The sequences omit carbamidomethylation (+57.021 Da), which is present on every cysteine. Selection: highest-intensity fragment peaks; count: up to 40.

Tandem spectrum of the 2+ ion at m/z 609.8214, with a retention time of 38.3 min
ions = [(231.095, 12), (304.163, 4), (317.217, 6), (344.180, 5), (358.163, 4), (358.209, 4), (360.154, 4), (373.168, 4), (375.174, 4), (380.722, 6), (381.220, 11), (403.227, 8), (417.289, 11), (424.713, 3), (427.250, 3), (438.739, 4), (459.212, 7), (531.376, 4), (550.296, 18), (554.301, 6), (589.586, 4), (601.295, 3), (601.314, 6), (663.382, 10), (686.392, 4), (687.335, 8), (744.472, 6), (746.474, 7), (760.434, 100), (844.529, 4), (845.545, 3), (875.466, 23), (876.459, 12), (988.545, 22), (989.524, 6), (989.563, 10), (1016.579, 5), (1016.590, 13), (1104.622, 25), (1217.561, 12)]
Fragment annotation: [(304.16, "y2+"), (403.23, "y3+"), (550.30, "y4+"), (663.38, "y5+"), (760.43, "y6+"), (380.72, "y6++"), (875.47, "y7+"), (988.55, "y8+"), (231.10, "b2+"), (344.18, "b3+"), (459.21, "b4+"), (601.31, "prec-NH3++"), (358.16, "internal-ELD")]
What it could be: {"TELDPLFVER": "99%"}
Chemical formula: C55H87N13O18; Error: -0.8 ppm; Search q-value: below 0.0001; Species: Caulobacter vibrioides; Neutral mass: 1217.628 Da

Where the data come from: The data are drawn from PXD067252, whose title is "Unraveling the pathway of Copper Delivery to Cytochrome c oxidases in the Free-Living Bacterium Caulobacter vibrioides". Sample: Caulobacter vibrioides NA1000. Conditions of this sample: strain: NA1000; material: whole cells. Proteins were subjected to digestion with trypsin. Data were collected on timsTOF Pro.